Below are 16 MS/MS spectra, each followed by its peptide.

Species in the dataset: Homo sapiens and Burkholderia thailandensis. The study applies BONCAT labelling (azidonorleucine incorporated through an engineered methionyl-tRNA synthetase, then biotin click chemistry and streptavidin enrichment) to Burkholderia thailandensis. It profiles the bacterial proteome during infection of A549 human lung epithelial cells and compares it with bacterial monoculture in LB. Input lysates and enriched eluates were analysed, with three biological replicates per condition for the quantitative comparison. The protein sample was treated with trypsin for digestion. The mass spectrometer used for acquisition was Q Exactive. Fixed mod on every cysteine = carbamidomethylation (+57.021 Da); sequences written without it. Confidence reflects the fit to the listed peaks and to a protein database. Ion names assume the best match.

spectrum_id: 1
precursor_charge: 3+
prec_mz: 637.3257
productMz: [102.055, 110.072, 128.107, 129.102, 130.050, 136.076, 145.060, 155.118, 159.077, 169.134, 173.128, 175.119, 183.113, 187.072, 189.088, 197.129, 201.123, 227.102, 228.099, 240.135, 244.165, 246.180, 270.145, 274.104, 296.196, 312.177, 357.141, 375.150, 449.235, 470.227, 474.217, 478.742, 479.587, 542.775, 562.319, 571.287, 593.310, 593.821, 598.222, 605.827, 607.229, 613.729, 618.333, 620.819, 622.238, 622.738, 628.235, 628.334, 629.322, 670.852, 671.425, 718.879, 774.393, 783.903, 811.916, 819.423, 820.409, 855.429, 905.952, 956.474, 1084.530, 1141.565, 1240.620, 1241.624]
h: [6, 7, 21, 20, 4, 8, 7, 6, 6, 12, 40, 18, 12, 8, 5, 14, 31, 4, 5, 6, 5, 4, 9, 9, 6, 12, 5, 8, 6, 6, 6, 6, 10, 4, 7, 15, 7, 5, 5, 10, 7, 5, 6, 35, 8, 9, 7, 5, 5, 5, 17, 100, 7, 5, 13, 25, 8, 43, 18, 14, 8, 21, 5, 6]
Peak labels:
718.879	y14++
855.429	y17++
173.128	a2
620.819	y12++
201.123	b2
819.423	y7
1141.565	y11
175.119	y1
905.952	y18++
571.287	y11++
197.129	PV internal
956.474	y8
811.916	y16++
312.177	y2
183.113	b2-H2O
169.134	PV-CO internal
274.104	SGE internal
270.145	b3-H2O
375.150	TSGE internal
187.072	GE internal
1084.530	y10
145.060	SG internal
562.319	y4
774.393	y15-H2O++
110.072	imm H
470.227	y8-NH3++
449.235	y3
474.217	b5
102.055	imm E
478.742	y8++
296.196	PVV internal
159.077	GE-CO internal
1241.624	y12 isotope
1240.620	y12
189.088	TS internal
542.775	y10++
227.102	EP internal
Rank 1: VTSGEPVVGGAHGAEIHHR, 99%
Calculated mass: 1908.9555 Da
Intensity explained: 73%
Bond coverage: 13 of 18
Protein: Glutathione-dependent formaldehyde-activating enzyme family protein (C7S16_1707, A0AAW9D1W3)

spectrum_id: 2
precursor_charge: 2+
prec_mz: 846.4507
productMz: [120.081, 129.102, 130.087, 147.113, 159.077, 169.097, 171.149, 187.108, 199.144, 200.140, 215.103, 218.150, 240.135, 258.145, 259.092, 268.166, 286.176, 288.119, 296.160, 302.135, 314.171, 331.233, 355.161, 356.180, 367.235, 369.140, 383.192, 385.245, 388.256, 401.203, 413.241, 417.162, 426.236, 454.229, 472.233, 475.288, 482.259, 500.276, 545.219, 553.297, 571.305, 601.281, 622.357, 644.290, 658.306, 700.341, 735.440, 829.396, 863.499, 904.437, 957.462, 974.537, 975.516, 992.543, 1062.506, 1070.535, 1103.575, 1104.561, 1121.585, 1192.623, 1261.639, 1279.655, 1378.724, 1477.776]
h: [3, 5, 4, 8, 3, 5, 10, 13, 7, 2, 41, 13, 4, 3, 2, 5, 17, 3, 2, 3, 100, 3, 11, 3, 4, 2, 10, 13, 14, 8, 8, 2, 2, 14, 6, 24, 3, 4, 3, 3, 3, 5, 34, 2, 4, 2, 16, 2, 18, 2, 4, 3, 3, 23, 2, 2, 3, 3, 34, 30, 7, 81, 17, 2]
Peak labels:
314.171	b3
1279.655	y12
215.103	b2
1121.585	y10
622.357	y6
1192.623	y11
475.288	y5
992.543	y9
863.499	y8
1378.724	y13
286.176	a3
735.440	y7
388.256	y4
218.150	y2
187.108	a2
385.245	a4
171.149	VV-CO internal
413.241	b4
401.203	DVVS internal
147.113	y1
199.144	VV internal
1261.639	y12-H2O
129.102	y1-H2O
240.135	VSA-H2O internal
500.276	b5
130.087	y1-NH3
957.462	b9
120.081	imm F
1103.575	y10-H2O
159.077	SA internal
331.233	y3
258.145	VSA internal
974.537	y9-H2O
975.516	y9-NH3
553.297	b6-H2O
288.119	SAE internal
482.259	b5-H2O
1104.561	y10-NH3
571.305	b6
829.396	b8
417.162	SAEE internal
1070.535	b10
200.140	y2-H2O
296.160	b3-H2O
259.092	EE internal
Rank 1: VDVVSAEEQIFSGLAK, 99%
Calculated mass: 1690.8778 Da
Intensity explained: 87%
Bond coverage: 14 of 15
Protein: ATP synthase epsilon chain (atpC, Q2STF0)

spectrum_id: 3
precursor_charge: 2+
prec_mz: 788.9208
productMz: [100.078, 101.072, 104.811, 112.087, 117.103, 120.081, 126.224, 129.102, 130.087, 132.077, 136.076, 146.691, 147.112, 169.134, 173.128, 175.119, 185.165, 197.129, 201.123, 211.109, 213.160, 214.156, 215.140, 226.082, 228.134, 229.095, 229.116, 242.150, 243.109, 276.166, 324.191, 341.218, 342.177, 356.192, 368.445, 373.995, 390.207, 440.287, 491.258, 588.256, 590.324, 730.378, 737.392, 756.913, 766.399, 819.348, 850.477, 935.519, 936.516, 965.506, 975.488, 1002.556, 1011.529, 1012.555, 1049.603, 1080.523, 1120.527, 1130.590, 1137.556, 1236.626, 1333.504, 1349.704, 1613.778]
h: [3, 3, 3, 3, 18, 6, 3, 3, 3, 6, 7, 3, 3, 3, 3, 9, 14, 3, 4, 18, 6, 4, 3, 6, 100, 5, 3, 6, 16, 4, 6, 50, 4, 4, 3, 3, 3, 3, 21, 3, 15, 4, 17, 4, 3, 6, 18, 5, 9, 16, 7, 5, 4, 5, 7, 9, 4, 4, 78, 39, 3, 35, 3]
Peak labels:
228.134	b2
1137.556	y10
341.218	b3
1236.626	y11
1349.704	y12
491.258	y4
850.477	y7
211.109	b2-NH3
737.392	y6
965.506	y8
590.324	y5
185.165	LV-CO internal
1080.523	y9
175.119	y1
242.150	QL internal
120.081	imm F
213.160	LV internal
324.191	b3-NH3
214.156	QL-CO internal
276.166	y2
1120.527	y10-NH3
730.378	y13-H2O++
201.123	VT internal
229.116	DL internal
390.207	y3
440.287	b4
173.128	VT-CO internal
101.072	imm Q
112.087	imm R-NH3
Rank 1: VQLVGDDLFVTNTR, 99%
Calculated mass: 1575.8257 Da
Intensity explained: 75%
Bond coverage: 12 of 13
Protein: Enolase (eno, Q2SXC5)

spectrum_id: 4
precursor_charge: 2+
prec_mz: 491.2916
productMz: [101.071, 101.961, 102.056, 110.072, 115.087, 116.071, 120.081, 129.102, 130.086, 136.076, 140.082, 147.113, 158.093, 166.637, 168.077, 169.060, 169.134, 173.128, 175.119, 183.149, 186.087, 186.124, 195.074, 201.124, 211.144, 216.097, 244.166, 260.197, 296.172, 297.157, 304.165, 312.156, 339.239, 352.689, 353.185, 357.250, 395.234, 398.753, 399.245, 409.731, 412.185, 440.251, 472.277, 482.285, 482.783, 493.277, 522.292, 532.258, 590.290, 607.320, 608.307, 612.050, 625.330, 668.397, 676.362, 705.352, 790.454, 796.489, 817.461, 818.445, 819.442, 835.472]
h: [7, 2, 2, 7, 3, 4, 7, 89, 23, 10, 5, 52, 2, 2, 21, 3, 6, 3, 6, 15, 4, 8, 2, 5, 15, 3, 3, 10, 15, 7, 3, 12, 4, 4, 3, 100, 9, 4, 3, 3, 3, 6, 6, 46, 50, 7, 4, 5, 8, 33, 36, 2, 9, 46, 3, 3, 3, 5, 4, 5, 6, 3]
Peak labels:
357.250	y3
129.102	y1-H2O
147.113	y1
482.783	precursor-NH3++
482.285	precursor-H2O++
668.397	y6
608.307	b6-NH3
607.320	b6-H2O
130.086	y1-NH3
168.077	b2-H2O
183.149	PL-CO internal
211.144	PL internal
296.172	b3-H2O
312.156	PVD internal
260.197	y2
625.330	b6
186.124	GK internal
493.277	b5-NH3
297.157	b3-NH3
101.071	a1
440.251	KPVD internal
472.277	y4
818.445	b8-NH3
796.489	y7
398.753	y7++
352.689	b7-H2O++
817.461	b8-H2O
186.087	b2
339.239	y3-H2O
522.292	PVDPL internal
705.352	b7-NH3
835.472	b8
304.165	b6-H2O++
169.060	b2-NH3
353.185	b7-NH3++
158.093	a2
Rank 1: QGKPVDPLK, 99%
Calculated mass: 980.5655 Da
Intensity explained: 85%
Bond coverage: 6 of 8
Protein: Peptidase M23 family protein (C7S16_0931, A0AAW9CUU2)

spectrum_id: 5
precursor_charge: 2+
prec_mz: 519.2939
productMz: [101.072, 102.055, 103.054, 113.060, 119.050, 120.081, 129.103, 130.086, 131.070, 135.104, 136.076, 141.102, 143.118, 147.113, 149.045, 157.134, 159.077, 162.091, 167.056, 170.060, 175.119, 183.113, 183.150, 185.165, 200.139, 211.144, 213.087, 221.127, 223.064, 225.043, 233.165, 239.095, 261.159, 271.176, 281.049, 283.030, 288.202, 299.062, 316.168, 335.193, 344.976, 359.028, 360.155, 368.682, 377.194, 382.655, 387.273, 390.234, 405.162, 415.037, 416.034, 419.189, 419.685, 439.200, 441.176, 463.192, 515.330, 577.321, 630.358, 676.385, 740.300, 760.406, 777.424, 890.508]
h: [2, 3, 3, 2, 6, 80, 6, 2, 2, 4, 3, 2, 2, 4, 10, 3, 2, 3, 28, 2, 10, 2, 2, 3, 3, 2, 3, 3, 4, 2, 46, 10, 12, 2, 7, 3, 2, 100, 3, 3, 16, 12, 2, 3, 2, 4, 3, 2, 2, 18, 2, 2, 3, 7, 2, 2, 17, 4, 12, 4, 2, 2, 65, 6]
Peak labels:
120.081	imm F
777.424	y6
233.165	a2
515.330	y4
630.358	y5
261.159	b2
175.119	y1
890.508	y7
387.273	y3
288.202	y2
101.072	imm Q
760.406	y6-NH3
271.176	y2-NH3
Rank 1: FLFDQVIR, 99%
Calculated mass: 1036.5706 Da
Intensity explained: 44%
Bond coverage: 7 of 7
Protein: ADP-L-glycero-D-manno-heptose-6-epimerase (hldD, Q2SY18)

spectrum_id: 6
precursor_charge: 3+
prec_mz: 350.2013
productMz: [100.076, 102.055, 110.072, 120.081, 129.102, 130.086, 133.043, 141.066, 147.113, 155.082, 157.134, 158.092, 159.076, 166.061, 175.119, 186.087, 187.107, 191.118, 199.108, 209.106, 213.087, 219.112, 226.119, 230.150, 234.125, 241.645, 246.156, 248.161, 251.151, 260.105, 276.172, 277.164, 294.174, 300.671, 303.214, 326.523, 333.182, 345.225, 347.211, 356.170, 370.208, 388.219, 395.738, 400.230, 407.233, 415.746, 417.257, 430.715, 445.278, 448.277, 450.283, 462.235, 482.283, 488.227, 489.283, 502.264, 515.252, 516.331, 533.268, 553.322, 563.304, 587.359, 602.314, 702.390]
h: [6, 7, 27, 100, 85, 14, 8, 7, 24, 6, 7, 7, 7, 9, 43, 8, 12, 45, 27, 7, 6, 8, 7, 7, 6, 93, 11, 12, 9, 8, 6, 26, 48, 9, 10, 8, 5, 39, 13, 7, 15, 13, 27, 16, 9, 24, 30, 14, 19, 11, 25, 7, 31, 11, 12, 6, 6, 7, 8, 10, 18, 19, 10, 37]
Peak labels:
120.081	imm F
191.118	a2
175.119	y1
702.390	y6
417.257	y3
415.746	y7++
587.359	y5
400.230	y3-NH3
347.211	b3
489.283	y8++
303.214	y2
407.233	y7-NH3++
533.268	b5
326.523	y8+++
219.112	b2
516.331	y4
462.235	b4
158.092	y1-NH3
Rank 1: AFKDAVNKR, 99%
Calculated mass: 1047.5825 Da
Intensity explained: 34%
Bond coverage: 8 of 8
Protein: Bacterial DNA-binding family protein (C7S16_3582, A0AAW9D5C1)

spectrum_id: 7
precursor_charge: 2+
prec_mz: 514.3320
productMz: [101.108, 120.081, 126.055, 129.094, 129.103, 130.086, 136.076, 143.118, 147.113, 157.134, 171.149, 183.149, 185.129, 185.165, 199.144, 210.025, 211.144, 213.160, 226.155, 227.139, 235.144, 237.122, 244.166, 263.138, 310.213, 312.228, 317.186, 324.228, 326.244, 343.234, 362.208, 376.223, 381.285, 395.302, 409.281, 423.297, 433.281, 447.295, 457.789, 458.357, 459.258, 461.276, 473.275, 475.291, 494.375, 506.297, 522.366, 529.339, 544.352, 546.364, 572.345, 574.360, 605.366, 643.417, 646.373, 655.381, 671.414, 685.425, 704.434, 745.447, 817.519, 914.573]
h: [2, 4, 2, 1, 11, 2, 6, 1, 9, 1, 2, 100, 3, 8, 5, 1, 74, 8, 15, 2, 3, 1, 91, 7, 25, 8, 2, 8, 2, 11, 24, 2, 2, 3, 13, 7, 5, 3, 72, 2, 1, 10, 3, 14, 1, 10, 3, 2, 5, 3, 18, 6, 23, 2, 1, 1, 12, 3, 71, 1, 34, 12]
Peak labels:
183.149	a2
244.166	y2
211.144	b2
457.789	y8++
704.434	y6
817.519	y7
310.213	PIV internal
362.208	VVY internal
605.366	y5
572.345	PIVVY internal
226.155	y2-H2O
475.291	IVVY internal
409.281	PIVV internal
671.414	PIVVYV internal
914.573	y8
343.234	y3
129.103	y1-H2O
461.276	VVYV internal
506.297	y4
147.113	y1
213.160	IV internal
324.228	b3
312.228	IVV internal
185.165	IV-CO internal
263.138	VY internal
423.297	b4
136.076	imm Y
199.144	VV internal
522.366	b5
235.144	VY-CO internal
395.302	a4
685.425	b6
101.108	imm K
130.086	y1-NH3
171.149	VV-CO internal
227.139	y2-NH3
459.258	VYVP internal
Rank 1: LPIVVYVPK, 99%
Calculated mass: 1026.6478 Da
Intensity explained: 93%
Bond coverage: 8 of 8
Protein: Ecotin family protein (C7S16_2479, A0AAW9CUL8)

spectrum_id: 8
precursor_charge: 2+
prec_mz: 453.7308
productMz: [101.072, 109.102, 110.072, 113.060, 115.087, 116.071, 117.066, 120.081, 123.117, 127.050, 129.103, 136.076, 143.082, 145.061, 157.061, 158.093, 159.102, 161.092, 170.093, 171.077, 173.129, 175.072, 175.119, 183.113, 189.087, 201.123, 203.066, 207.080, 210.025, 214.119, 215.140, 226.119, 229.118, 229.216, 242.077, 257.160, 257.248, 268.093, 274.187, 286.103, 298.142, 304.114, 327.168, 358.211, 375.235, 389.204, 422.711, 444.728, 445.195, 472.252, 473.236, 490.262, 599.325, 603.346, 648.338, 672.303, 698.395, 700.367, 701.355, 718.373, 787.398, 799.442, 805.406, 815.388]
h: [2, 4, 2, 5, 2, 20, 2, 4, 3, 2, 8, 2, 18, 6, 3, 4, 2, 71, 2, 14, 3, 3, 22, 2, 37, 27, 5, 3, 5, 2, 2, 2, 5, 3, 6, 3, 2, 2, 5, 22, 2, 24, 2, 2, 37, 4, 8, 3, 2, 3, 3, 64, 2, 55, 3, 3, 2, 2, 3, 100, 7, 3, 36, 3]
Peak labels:
718.373	y6
161.092	a2
490.262	y4
603.346	y5
375.235	y3
189.087	b2
805.406	y7
201.123	TV internal
304.114	b3
286.103	b3-H2O
175.119	y1
171.077	b2-H2O
787.398	y7-H2O
274.187	y2
203.066	SD internal
229.118	DI internal
158.093	y1-NH3
473.236	y4-NH3
257.160	y2-NH3
173.129	TV-CO internal
175.072	SD-CO internal
444.728	precursor-H2O++
472.252	y4-H2O
445.195	DIDT internal
700.367	y6-H2O
183.113	TV-H2O internal
358.211	y3-NH3
Rank 1: TSDIDTVR, 99%
Calculated mass: 905.4454 Da
Intensity explained: 79%
Bond coverage: 7 of 7
Protein: DUF1857 domain-containing protein (C7S16_5179, A0AAW9CTT0)

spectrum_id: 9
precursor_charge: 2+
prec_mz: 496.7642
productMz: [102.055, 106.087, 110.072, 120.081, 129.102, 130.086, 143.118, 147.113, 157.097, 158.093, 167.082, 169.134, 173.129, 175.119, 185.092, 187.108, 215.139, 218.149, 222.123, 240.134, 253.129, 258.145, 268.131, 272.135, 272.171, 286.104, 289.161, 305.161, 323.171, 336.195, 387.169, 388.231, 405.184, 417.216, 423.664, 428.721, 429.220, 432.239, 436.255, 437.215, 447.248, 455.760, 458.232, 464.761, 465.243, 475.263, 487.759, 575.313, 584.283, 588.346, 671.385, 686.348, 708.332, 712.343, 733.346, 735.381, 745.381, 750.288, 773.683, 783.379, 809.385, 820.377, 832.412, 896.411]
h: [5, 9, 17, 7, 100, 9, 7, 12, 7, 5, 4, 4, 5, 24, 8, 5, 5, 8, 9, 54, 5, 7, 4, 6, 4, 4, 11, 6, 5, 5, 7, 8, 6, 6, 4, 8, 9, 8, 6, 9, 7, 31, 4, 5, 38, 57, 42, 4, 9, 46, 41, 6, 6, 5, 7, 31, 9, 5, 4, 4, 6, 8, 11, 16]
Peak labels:
475.263	y4
240.134	b2-H2O
588.346	y5
487.759	precursor-H2O++
671.385	y6-CH4SO
735.381	y6
175.119	y1
289.161	y2
432.239	y7++
388.231	y3
258.145	b2
387.169	b3-H2O
272.135	y2-NH3
686.348	b6-H2O
405.184	b3
464.761	precursor-CH4SO++
158.093	y1-NH3
102.055	a1
458.232	y4-NH3
Rank 1: EKM(ox)ISVNR, 99%
Calculated mass: 991.5121 Da
Intensity explained: 45%
Bond coverage: 7 of 7
Protein: Small ribosomal subunit protein uS5 (rpsE, Q2SU44)

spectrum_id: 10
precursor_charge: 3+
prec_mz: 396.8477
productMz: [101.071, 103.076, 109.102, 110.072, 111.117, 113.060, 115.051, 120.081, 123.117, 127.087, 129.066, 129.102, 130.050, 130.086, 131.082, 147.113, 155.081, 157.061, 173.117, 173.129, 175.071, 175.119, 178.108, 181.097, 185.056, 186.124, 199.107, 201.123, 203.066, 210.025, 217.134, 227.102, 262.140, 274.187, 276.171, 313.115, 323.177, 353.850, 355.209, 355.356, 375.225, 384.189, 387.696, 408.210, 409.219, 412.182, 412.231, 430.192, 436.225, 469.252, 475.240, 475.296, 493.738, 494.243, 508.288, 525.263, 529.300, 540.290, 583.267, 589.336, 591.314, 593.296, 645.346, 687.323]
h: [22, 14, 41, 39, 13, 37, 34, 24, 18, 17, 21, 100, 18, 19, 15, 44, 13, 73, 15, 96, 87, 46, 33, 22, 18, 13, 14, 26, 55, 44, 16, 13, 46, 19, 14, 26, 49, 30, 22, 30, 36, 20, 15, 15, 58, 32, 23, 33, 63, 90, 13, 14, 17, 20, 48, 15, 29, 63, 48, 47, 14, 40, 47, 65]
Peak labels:
175.071	a2
436.225	y7++
409.219	y3
203.066	b2
323.177	y5++
508.288	y4
645.346	y5
175.119	y1
110.072	imm H
494.243	y8++ isotope
185.056	b2-H2O
493.738	y8++
387.696	y6++
Rank 1: SDDPEHVYAR, 99%
Calculated mass: 1187.5207 Da
Intensity explained: 26%
Bond coverage: 7 of 9
Protein: Thioesterase-like superfamily protein (C7S16_0365, A0AAW9D2E1)

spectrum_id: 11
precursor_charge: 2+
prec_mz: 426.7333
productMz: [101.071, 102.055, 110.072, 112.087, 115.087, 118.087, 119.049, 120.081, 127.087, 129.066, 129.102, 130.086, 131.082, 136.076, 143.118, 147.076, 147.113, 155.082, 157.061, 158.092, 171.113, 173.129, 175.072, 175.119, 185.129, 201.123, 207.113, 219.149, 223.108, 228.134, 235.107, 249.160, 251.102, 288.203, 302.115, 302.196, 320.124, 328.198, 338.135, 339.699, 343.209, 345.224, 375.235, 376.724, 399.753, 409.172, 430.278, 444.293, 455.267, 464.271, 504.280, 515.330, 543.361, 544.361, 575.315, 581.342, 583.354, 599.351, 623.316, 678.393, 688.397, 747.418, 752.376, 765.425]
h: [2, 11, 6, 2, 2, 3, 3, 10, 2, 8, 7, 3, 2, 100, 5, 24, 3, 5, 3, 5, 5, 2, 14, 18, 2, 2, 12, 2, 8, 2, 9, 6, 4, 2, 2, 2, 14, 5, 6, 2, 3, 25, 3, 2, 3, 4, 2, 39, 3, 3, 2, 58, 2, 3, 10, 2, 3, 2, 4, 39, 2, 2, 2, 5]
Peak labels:
136.076	imm Y
515.330	y5
444.293	y4
678.393	y6
345.224	y3
147.076	a2
175.119	y1
320.124	b3-H2O
175.072	b2
207.113	YA-CO internal
235.107	YA internal
223.108	SY-CO internal
338.135	b3
328.198	y3-NH3
143.118	AV-CO internal
158.092	y1-NH3
765.425	y7
171.113	AV internal
409.172	b4
251.102	SY internal
157.061	b2-H2O
288.203	y2
228.134	AVG internal
339.699	y6++
747.418	y7-H2O
112.087	imm R-NH3
Rank 1: SSYAVGLR, 99%
Calculated mass: 851.4501 Da
Intensity explained: 76%
Bond coverage: 7 of 7
Protein: UPF0303 protein BTH_I2506 (BTH_I2506, Q2SVM3)

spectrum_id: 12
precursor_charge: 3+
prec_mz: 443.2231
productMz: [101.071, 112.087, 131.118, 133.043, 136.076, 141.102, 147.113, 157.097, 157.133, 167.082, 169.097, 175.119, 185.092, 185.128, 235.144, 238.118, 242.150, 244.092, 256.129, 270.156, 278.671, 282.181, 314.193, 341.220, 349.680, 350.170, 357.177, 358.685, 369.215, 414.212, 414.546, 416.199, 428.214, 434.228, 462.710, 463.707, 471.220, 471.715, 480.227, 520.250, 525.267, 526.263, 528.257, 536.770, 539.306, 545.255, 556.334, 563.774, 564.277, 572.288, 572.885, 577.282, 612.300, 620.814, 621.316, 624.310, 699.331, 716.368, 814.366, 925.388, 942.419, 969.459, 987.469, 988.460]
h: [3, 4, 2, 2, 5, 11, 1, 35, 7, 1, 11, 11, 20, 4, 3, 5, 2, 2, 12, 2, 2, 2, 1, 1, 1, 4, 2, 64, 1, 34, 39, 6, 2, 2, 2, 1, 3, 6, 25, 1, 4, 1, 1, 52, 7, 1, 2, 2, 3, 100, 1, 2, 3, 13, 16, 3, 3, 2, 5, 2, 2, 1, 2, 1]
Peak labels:
572.288	y9++
358.685	y5++
536.770	y8++
414.546	y10+++ isotope
157.097	a2
414.212	y10+++
480.227	y7++
185.092	b2
621.316	y10++ isotope
620.814	y10++
256.129	b3
169.097	PA internal
175.119	y1
141.102	PA-CO internal
539.306	y4-NH3
157.133	AL-CO internal
416.199	y6++
471.715	y7-NH3++
238.118	b3-H2O
814.366	y6-NH3
185.128	AL internal
350.170	y5-NH3++
112.087	imm R-NH3
525.267	PALQD internal
471.220	y7-H2O++
101.071	imm Q
612.300	b6
699.331	y5-NH3
282.181	PAL internal
716.368	y5
270.156	y4-NH3++
278.671	y4++
242.150	LQ internal
942.419	y7-NH3
133.043	imm C(cam)
244.092	QD internal
556.334	y4
563.774	y9-NH3++
357.177	LQD internal
577.282	b10++
428.214	ALQD internal
314.193	y2-NH3
528.257	y8-NH3++
369.215	b4
167.082	b2-H2O
341.220	a4
Rank 1: SPALQDCPQRR, 99%
Calculated mass: 1326.6463 Da
Intensity explained: 94%
Bond coverage: 8 of 10
Protein: Small ribosomal subunit protein uS12 (rpsL, Q2SU22)

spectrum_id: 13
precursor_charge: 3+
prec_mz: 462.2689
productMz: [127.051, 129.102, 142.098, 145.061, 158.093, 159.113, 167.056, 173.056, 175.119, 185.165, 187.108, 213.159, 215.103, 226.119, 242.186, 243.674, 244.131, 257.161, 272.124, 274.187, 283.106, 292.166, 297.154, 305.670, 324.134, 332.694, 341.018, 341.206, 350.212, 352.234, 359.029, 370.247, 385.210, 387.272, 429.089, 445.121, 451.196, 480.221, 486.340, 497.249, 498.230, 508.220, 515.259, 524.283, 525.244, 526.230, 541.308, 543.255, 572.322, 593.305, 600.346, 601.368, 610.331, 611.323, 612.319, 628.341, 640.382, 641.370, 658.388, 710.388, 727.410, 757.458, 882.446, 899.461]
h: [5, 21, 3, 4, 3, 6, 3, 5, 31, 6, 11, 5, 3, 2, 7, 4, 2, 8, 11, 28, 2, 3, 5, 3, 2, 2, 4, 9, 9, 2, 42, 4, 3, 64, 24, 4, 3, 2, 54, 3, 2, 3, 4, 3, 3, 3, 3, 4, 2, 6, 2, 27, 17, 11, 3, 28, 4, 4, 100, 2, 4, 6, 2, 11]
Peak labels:
658.388	y6
387.272	y3
486.340	y4
175.119	y1
628.341	b7
274.187	y2
601.368	y5
610.331	b7-H2O
899.461	b10
272.124	VGD internal
187.108	SV internal
257.161	y2-NH3
242.186	b2
159.113	SV-CO internal
757.458	y7
185.165	VL-CO internal
127.051	GS-H2O internal
173.056	GD internal
213.159	VL internal
145.061	GS internal
640.382	y6-H2O
243.674	y4++
727.410	b8
370.247	y3-NH3
385.210	GDVL internal
541.308	b6
524.283	b6-NH3
215.103	DV internal
305.670	b7-H2O++
158.093	y1-NH3
244.131	GSV internal
600.346	a7
710.388	b8-NH3
226.119	GSV-H2O internal
Rank 1: LKANGGSVGDVLVR, 98%
Calculated mass: 1383.7834 Da
Intensity explained: 71%
Bond coverage: 9 of 13
Protein: CBS domain protein (C7S16_0358, A0AAW9D3Q0)

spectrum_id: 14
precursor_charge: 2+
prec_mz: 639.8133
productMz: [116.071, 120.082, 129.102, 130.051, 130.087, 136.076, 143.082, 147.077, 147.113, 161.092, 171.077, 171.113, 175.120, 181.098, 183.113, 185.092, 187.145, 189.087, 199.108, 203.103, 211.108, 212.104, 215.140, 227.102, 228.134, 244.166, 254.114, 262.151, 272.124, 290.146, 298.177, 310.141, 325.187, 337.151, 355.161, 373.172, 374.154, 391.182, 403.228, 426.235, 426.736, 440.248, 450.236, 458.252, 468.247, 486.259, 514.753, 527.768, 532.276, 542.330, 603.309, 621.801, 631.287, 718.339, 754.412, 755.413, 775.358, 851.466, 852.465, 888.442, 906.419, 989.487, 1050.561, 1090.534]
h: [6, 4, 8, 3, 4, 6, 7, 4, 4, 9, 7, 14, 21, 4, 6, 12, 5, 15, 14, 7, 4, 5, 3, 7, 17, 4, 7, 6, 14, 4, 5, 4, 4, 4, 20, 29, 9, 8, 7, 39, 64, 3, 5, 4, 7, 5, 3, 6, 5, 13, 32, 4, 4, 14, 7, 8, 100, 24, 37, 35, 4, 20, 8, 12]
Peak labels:
775.358	y7
888.442	y8
603.309	y5
373.172	b4-H2O
175.120	y1
989.487	b10
189.087	b2
272.124	b3-H2O
171.113	IG internal
718.339	y6
1090.534	y10
185.092	TT-H2O internal
161.092	a2
391.182	b4
171.077	b2-H2O
403.228	y3
203.103	TT internal
486.259	b5-H2O
532.276	y4
187.145	TI-CO internal
290.146	y2
215.140	TI internal
Rank 1: STTTIGDAEIDR, 99%
Calculated mass: 1277.6099 Da
Intensity explained: 48%
Bond coverage: 9 of 11
Protein: Trigger factor (tig, Q2SWQ8)

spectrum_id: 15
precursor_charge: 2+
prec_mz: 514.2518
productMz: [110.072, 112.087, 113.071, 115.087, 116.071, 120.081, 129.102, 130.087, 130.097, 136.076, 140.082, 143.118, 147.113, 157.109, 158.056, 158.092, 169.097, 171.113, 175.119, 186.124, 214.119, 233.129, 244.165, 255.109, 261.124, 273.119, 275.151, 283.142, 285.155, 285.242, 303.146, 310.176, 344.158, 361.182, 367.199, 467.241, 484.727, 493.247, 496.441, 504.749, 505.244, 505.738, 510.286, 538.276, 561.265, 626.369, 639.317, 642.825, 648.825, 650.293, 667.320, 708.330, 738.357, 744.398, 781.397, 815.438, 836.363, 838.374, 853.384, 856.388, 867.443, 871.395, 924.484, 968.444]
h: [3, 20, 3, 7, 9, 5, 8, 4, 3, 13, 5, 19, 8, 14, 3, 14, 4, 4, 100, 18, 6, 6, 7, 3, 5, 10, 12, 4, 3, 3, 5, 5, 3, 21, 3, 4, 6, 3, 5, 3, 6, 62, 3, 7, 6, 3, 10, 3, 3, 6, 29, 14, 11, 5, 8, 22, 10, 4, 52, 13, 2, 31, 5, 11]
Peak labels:
175.119	y1
505.738	precursor-NH3++
853.384	b7
871.395	y7
667.320	b5
361.182	y3
112.087	imm R-NH3
158.092	y1-NH3
157.109	y1-H2O
708.330	y6
136.076	imm Y
738.357	b6
273.119	y2-NH3
836.363	b7-NH3
538.276	b4
561.265	y5
505.244	precursor-H2O++
650.293	b5-NH3
120.081	imm F
303.146	b2-NH3
467.241	b3
344.158	y3-NH3
510.286	a4
Rank 1: RYFAEADR, 99%
Calculated mass: 1026.4883 Da
Intensity explained: 63%
Bond coverage: 7 of 7
Protein: Small ribosomal subunit protein uS4 (rpsD, Q2SU52)

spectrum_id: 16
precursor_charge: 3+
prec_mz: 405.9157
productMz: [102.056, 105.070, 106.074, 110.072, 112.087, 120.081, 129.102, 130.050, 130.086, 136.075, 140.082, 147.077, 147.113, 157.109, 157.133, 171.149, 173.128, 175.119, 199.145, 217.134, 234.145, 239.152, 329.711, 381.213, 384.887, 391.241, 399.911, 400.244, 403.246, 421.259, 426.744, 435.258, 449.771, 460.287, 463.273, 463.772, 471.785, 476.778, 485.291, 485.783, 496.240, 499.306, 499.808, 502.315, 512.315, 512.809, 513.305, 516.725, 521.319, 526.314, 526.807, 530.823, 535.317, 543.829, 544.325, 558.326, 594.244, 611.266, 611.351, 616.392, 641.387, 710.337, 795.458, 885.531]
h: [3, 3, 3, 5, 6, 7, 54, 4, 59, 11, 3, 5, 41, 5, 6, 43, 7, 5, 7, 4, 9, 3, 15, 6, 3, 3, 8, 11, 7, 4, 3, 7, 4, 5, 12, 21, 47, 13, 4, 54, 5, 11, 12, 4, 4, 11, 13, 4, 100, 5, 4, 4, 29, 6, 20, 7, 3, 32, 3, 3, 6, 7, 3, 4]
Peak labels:
521.319	y10-H2O++
130.086	y1-NH3
485.783	b9++
129.102	y1-H2O
171.149	VV-CO internal
147.113	y1
535.317	b10++
329.711	b5++
476.778	b9-H2O++
400.244	precursor-NH3+++
399.911	precursor-H2O+++
199.145	VV internal
558.326	y6
120.081	imm F
435.258	b8++
403.246	b3
112.087	imm R-NH3
641.387	b5-NH3
526.314	b10-H2O++
502.315	b4
485.291	b4-NH3
526.807	b10-NH3++
795.458	b7-NH3
426.744	b8-NH3++
Rank 1: RFVVRPGGTVK, 99%
Calculated mass: 1214.7248 Da
Intensity explained: 61%
Bond coverage: 6 of 10
Protein: Large ribosomal subunit protein bL35 (rpmI, Q2SVE0)